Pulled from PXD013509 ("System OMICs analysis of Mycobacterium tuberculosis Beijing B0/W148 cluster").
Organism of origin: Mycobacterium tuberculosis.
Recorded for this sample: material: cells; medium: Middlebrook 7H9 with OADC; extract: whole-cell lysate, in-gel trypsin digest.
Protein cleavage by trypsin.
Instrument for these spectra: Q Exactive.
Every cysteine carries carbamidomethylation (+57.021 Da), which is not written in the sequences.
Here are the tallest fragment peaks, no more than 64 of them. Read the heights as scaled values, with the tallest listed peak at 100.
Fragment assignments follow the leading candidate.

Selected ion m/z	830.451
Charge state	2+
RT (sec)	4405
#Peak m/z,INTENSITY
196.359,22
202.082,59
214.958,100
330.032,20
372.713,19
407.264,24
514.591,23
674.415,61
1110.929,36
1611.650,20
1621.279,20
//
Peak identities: 407.26 -> y3 +FLK, 674.42 -> y6 +PAV, 202.08 -> b2 +SN
Possible sequences: {"SNVDTDQIIPAVFLK": "60%", "none of these": "40%"}
Measured neutral mass: 1658.887 Da